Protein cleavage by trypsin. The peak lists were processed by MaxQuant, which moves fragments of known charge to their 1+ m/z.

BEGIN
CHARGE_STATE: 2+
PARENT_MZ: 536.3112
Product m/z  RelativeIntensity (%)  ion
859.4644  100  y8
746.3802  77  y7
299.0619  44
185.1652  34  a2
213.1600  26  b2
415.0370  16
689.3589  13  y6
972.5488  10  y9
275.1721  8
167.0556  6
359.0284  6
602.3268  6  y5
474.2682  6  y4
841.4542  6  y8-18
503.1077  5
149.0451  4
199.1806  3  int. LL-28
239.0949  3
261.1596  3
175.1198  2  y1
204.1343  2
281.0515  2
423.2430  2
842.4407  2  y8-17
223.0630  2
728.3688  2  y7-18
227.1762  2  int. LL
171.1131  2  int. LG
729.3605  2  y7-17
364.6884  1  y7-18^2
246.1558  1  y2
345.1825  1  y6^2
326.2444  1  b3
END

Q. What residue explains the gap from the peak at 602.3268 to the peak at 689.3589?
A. For a gap of 87.0321, the match is serine (S), with residue mass 87.0320.

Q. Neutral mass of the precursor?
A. It comes to 1070.608 Da, via (m/z − 1.00728) × 2.

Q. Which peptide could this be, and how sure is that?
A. VLLGSQEVAR, 99%

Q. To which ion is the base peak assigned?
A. The peak at m/z 859.4644 is y8: the last 8 residues (LGSQEVAR), charge 1+.